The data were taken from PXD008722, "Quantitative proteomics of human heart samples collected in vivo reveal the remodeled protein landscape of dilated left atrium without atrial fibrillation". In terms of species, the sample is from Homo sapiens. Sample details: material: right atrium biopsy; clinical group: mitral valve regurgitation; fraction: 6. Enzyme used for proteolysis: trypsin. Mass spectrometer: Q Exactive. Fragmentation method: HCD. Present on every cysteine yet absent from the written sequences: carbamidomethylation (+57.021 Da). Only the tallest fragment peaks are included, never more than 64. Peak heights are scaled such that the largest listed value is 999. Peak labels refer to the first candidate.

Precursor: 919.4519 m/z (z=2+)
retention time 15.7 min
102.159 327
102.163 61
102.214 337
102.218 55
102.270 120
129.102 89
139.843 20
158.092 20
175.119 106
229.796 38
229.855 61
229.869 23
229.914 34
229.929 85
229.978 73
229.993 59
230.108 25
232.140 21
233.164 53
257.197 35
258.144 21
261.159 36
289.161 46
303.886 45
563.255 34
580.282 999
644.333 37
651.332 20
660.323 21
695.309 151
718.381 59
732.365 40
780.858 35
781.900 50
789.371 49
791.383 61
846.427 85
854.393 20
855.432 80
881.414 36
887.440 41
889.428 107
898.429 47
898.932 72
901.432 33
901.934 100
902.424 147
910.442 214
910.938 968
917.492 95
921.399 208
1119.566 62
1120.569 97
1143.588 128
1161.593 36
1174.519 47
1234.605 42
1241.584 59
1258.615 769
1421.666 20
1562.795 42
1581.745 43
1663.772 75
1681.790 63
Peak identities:
ion	m/z
y(1) +R	175.119
y(2) +G	232.140
y(3) +G	289.161
y(5) +YQ	580.282
y(6) +D	695.309
y(8) +PE	921.399
y(11)²⁺ +KNR	660.323
y(14)²⁺ +GSN	789.371
b(2) +IF	261.159
b(8)	917.492
b(10) +PE	1143.588
b(11) +D	1258.615
b(12) +Y	1421.666
b(15) +QGG	1663.772
y(1)-NH3	158.092
y(5)-NH3	563.255
y(10)-NH3	1174.519
y(14)-NH3²⁺	780.858
y(15)-NH3²⁺	854.393
b(11)-NH3	1241.584
a(2)	233.164
p-H2O²⁺	910.442
p-NH3²⁺	910.938
Likeliest peptide: IFGSNKNRPEDYQGGR (prob. 0.99)
Error: +1.4 ppm
Matched intensity: 59%
Source protein: Protein disulfide-isomerase A6 (PDIA6, Q15084)
Organism: Homo sapiens
Observed mass: 1836.889 Da
Order taken from the database: I1-F2, G3-N5, K6-R8, P9-E10